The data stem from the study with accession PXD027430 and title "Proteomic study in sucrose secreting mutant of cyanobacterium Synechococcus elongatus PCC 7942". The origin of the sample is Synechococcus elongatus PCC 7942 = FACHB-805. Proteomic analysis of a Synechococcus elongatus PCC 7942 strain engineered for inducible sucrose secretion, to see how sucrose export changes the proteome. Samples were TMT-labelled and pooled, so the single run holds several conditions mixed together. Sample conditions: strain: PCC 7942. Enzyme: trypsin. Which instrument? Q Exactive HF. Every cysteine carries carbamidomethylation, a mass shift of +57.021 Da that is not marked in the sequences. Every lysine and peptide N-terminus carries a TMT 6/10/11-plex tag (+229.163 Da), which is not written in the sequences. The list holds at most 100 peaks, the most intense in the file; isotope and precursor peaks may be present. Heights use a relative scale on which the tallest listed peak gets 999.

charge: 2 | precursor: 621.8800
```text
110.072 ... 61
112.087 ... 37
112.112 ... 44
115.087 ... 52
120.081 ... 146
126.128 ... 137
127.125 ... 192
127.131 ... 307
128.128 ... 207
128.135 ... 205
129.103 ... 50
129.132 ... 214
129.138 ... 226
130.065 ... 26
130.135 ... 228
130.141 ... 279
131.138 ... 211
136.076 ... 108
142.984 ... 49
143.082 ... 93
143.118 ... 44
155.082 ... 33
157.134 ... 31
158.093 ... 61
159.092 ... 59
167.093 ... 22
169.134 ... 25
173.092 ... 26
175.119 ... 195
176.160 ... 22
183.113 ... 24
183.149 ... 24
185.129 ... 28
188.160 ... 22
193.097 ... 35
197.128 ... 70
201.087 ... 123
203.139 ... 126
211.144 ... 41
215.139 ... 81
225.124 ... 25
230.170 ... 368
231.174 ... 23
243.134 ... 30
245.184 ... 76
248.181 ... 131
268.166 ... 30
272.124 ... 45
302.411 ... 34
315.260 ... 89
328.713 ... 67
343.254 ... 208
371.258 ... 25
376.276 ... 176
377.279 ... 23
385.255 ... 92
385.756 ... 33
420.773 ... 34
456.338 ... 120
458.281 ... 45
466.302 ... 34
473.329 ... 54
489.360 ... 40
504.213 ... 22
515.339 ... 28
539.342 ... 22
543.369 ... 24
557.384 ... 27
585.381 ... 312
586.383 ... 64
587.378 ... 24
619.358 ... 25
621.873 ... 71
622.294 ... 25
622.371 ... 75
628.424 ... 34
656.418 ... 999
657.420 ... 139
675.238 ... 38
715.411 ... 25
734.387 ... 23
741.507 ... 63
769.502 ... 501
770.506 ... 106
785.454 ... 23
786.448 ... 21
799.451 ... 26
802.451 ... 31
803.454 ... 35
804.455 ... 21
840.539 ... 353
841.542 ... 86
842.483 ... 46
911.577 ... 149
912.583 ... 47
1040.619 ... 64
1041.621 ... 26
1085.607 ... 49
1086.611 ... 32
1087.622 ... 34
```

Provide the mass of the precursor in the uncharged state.
1241.745 Da [(m/z − 1.00728) × 2].

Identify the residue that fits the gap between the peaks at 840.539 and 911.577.
That is a gap of 71.038, so it matches alanine (A) (residue mass 71.037).

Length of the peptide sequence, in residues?
10 residues long.

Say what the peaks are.
ion	m/z
internal-AA-CO	115.087
reporter ion	126.128
reporter ion	127.125
reporter ion	127.131
reporter ion	128.128
reporter ion	128.135
reporter ion	129.132
reporter ion	129.138
reporter ion	130.135
reporter ion	130.141
reporter ion	131.138
internal-AA	143.082
internal-EA-CO	173.092
y2-H2O	185.129
internal-EA	201.087
y2	203.139
internal-LE-CO	215.139
internal-LE-H2O	225.124
cleaved tag	230.170
cleaved tag isotope	231.174
internal-LE	243.134
internal-AAE	272.124
a1	315.260
b1	343.254
b2	456.338
a3	557.384
b3	585.381
b3 isotope	586.383
a4	628.424
b4	656.418
b4 isotope	657.420
a5	741.507
b5	769.502
b5 isotope	770.506
b6	840.539
b6 isotope	841.542
b7	911.577
b7 isotope	912.583
b8	1040.619
b8 isotope	1041.621

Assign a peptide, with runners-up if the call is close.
{"LLEAIAAELA": "99%"}

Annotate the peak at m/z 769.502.
The ion b5 accounts for m/z 769.502: the first 5 residues (LLEAI), charge 1+.

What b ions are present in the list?
b1, b2, b3, b4, b5, b6, b7 and b8.

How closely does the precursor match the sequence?
Error in ppm: +1.7 (calculated m/z 621.8790).